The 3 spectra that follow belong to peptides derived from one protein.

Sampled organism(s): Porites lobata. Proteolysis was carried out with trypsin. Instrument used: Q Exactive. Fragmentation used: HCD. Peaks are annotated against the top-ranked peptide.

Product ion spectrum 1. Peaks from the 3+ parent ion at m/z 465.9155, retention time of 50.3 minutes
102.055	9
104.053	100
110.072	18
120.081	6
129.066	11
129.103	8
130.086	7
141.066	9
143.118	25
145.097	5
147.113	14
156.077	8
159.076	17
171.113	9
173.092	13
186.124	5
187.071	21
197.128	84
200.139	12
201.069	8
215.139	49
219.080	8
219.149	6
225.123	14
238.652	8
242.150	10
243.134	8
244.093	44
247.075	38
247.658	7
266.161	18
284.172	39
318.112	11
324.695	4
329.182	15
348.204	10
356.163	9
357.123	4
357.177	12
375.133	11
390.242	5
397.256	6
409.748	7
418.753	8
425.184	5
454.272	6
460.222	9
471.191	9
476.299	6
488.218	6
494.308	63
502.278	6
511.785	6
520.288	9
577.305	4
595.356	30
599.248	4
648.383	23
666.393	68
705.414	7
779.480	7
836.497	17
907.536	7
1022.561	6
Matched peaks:
| m/z | ion |
|---|---|
| 147.113 | y1+ +K |
| 284.172 | y2+ +H |
| 397.256 | y3+ +L |
| 494.308 | y4+ +P |
| 247.658 | y4++ |
| 595.356 | y5+ +T |
| 666.393 | y6+ +A |
| 779.480 | y7+ +I |
| 390.242 | y7++ |
| 836.497 | y8+ +G |
| 418.753 | y8++ |
| 907.536 | y9+ +A |
| 454.272 | y9++ |
| 1022.561 | y10+ +D |
| 511.785 | y10++ |
| 577.305 | y11++ +M |
| 243.134 | b2+ +EL |
| 129.103 | y1-H2O+ |
| 130.086 | y1-NH3+ |
| 266.161 | y2-H2O+ |
| 476.299 | y4-H2O+ |
| 648.383 | y6-H2O+ |
| 324.695 | y6-H2O++ |
| 409.748 | y8-H2O++ |
| 225.123 | b2-H2O+ |
| 356.163 | b3-H2O+ |
| 471.191 | b4-H2O+ |
| 599.248 | b6-H2O+ |
| 102.055 | a1+ |
| 215.139 | a2+ |
| 129.066 | internal-AG |
| 143.118 | internal-GI-CO |
| 145.097 | internal-AT-CO |
| 159.076 | internal-DA-CO |
| 171.113 | internal-GI |
| 173.092 | internal-AT |
| 187.071 | internal-DA |
| 219.080 | internal-MD-CO |
| 242.150 | internal-AGI |
| 244.093 | internal-DAG |
| 247.075 | internal-MD |
| 318.112 | internal-MDA |
| 348.204 | internal-PLH |
| 357.177 | internal-DAGI |
| 375.133 | internal-MDAG |
| 104.053 | M immonium |
| 110.072 | H immonium |
Call: ELMDAGIATPLHK
Confidence in the match: high, 99%
Runners-up: none close

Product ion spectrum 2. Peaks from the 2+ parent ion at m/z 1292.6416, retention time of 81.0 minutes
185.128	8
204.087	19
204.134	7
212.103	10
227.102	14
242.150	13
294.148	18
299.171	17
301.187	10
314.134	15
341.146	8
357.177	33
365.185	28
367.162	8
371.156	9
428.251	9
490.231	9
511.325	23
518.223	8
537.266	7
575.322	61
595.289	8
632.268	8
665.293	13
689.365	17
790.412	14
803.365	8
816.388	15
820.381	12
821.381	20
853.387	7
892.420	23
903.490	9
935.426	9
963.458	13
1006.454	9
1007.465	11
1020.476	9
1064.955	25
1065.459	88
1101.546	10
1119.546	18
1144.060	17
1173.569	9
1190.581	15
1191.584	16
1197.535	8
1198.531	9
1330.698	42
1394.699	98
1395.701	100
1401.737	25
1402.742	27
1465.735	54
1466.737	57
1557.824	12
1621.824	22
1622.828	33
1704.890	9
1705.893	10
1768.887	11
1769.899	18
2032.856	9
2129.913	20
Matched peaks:
| m/z | ion |
|---|---|
| 294.148 | y2+ +M(+15.99)K |
| 365.185 | y3+ +A |
| 575.322 | y5+ +PI |
| 689.365 | y6+ +N |
| 790.412 | y7+ +T |
| 903.490 | y8+ +L |
| 1394.699 | y13+ |
| 1465.735 | y14+ +A |
| 1621.824 | y16+ +GV |
| 1768.887 | y17+ +F |
| 185.128 | b2+ +AI |
| 299.171 | b3+ +N |
| 816.388 | b8+ |
| 963.458 | b9+ +F |
| 1020.476 | b10+ +G |
| 1119.546 | b11+ +V |
| 1190.581 | b12+ +A |
| 301.187 | y3-CH4SO+ |
| 511.325 | y5-CH4SO+ |
| 1330.698 | y13-CH4SO+ |
| 1401.737 | y14-CH4SO+ |
| 1557.824 | y16-CH4SO+ |
| 1704.890 | y17-CH4SO+ |
| 1191.584 | y23-H2O++ |
| 314.134 | internal-PES |
| 341.146 | internal-NPE |
| 371.156 | internal-PESG |
| 518.223 | internal-PESGF |
| 665.293 | internal-PESGFF |
| 1395.701 | y13+ 13C |
| 1402.742 | y14-CH4SO+ 13C |
| 1466.737 | y14+ 13C |
| 1622.828 | y16+ 13C |
| 1705.893 | y17-CH4SO+ 13C |
| 1769.899 | y17+ 13C |
Call: AINPESGFFGVAPGSSYLTNPIAM(+15.99)K
Confidence in the match: high, 99%
Runners-up: none close

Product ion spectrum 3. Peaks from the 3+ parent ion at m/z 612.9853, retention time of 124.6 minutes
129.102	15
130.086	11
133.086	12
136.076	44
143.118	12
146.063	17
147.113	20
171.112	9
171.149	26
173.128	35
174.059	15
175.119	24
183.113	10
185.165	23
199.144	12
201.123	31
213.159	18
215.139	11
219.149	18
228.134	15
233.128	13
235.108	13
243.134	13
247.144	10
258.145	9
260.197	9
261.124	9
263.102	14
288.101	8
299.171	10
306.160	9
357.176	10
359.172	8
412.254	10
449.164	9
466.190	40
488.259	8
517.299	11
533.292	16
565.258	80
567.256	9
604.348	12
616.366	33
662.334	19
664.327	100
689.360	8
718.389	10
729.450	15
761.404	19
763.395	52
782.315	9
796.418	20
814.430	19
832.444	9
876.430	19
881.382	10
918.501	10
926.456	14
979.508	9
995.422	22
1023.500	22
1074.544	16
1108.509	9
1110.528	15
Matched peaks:
| m/z | ion |
|---|---|
| 175.119 | y1+ +R |
| 306.160 | y2+ +M |
| 466.190 | y3+ +C(+57.02) |
| 565.258 | y4+ +V |
| 664.327 | y5+ +V |
| 763.395 | y6+ +V |
| 926.456 | y7+ +Y |
| 171.112 | b2+ +IG |
| 412.254 | b4+ +IQ |
| 814.430 | b8+ |
| 1074.544 | b10+ +PY |
| 449.164 | y3-NH3+ |
| 796.418 | b8-H2O+ |
| 143.118 | a2+ |
| 171.149 | internal-VV-CO |
| 173.128 | internal-VT-CO |
| 183.113 | internal-VT-H2O |
| 199.144 | internal-VV |
| 201.123 | internal-VT |
| 228.134 | internal-QV |
| 233.128 | internal-PY-CO |
| 261.124 | internal-PY |
| 299.171 | internal-GIQ |
| 359.172 | internal-VVC(+57.02) |
| 136.076 | Y immonium |
Call: IGIQVTDSPYVVVC(+57.02)MR
Confidence in the match: high, 99%
Runners-up: none close

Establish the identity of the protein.
phosphoenolpyruvate carboxykinase (GTP) (PLOB_00004381, A0ABN8QBF0).

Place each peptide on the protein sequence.
ELMDAGIATPLHK (55-67), IGIQVTDSPYVVVCMR (153-168), AINPESGFFGVAPGSSYLTNPIAMK (321-345).

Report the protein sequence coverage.
54 out of 626 residues (9%).